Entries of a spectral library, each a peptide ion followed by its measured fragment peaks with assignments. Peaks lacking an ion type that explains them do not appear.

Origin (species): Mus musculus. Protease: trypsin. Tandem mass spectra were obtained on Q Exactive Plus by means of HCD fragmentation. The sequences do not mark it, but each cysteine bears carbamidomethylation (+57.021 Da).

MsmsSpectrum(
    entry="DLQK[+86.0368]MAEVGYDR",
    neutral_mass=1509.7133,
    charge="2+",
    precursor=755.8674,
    ms2={1282.618: (10, "y10"), 1265.601: (8, "y10-NH3"), 1154.555: (62, "y9"), 940.425: (100, "y8"), 809.382: (87, "y7"), 738.347: (32, "y6"), 632.805: (21, "y10-H2O++"), 609.298: (36, "y5"), 571.312: (22, "b4"), 510.232: (43, "y4"), 493.211: (8, "y4-NH3"), 453.215: (9, "y3"), 357.177: (21, "b3"), 343.200: (11, "int. QK[+86.0368]"), 339.166: (8, "b3-H2O"), 332.128: (6, "int. MAE"), 290.147: (10, "y2"), 273.119: (7, "y2-NH3"), 229.119: (28, "b2"), 201.124: (70, "a2"), 175.120: (49, "y1"), 136.076: (20, "Imm-Y"), 101.071: (31, "Imm-Q")}
)
Estimated confidence: fairly confident

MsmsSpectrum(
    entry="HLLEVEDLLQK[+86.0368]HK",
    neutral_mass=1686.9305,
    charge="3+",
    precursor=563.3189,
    ms2={1096.597: (11, "y8"), 967.561: (17, "y7"), 949.501: (20, "b8"), 852.533: (13, "y6"), 836.417: (77, "b7"), 739.450: (46, "y5"), 721.390: (21, "b6"), 626.364: (33, "y4"), 609.339: (33, "y4-NH3"), 608.357: (21, "y4-H2O"), 592.347: (44, "b5"), 498.306: (38, "y3"), 493.279: (61, "b4"), 364.235: (20, "b3"), 352.199: (17, "int. K[+86.0368]H"), 346.225: (23, "b3-H2O"), 284.172: (53, "y2"), 266.162: (24, "y2-H2O"), 251.151: (71, "b2"), 243.134: (19, "int. LE"), 229.119: (12, "int. EV"), 227.176: (11, "int. LL"), 223.156: (57, "a2"), 201.124: (16, "int. EV-CO"), 199.181: (16, "int. LL-CO"), 147.113: (16, "y1"), 129.103: (17, "y1-H2O"), 110.072: (100, "Imm-H"), 102.055: (13, "Imm-E")}
)
Estimated confidence: fairly confident

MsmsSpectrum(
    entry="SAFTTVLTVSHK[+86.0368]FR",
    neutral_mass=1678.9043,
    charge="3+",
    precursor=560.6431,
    ms2={1172.690: (9, "y9"), 1073.612: (43, "y8"), 960.528: (60, "y7"), 859.482: (31, "y6"), 760.413: (52, "y5"), 673.381: (16, "y4"), 637.370: (9, "y10++"), 537.311: (17, "y8++"), 536.318: (11, "y3"), 481.267: (9, "y7++ M+1"), 480.765: (9, "y7++"), 430.243: (6, "y6++"), 380.709: (7, "y5++"), 322.187: (6, "y2"), 249.124: (8, "int. FT"), 231.113: (9, "int. FT-H2O"), 221.128: (10, "int. FT-CO"), 203.103: (8, "int. TT"), 201.124: (15, "int. TV"), 185.093: (12, "int. TT-H2O"), 175.121: (8, "y1"), 173.129: (25, "int. TV-CO"), 159.076: (25, "b2"), 131.082: (59, "a2"), 120.081: (100, "Imm-F")}
)
Estimated confidence: fairly confident